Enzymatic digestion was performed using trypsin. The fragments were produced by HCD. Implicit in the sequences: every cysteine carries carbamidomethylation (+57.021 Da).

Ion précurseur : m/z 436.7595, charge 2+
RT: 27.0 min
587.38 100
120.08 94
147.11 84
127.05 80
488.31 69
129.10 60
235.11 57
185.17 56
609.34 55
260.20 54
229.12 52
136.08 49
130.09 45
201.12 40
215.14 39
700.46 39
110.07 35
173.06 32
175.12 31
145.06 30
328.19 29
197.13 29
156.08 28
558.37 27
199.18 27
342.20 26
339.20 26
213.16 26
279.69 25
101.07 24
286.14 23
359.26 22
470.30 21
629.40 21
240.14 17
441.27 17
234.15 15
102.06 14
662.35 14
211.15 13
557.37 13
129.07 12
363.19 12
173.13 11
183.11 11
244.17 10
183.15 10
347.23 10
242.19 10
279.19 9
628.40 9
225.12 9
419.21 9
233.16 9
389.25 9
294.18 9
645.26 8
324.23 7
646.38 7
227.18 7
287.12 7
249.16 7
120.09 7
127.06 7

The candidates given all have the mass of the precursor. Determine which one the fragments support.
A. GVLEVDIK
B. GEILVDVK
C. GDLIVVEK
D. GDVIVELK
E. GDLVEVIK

E
Count of matched b and y ions: 2 for A, 1 for B, 5 for C, 5 for D and 8 for E.

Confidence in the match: near certain
Peak labels: imm. E = 102.06, y_1-H2O = 129.10, y_1-NH3 = 130.09, a_2 = 145.06, y_1 = 147.11, b_2 = 173.06, y_2-H2O = 242.19, y_2 = 260.20, b_3 = 286.14, DLV internal = 328.19, LVE internal = 342.20, y_3 = 359.26, LVEV internal = 441.27, y_4-H2O = 470.30, y_4 = 488.31, y_5 = 587.38, y_6 = 700.46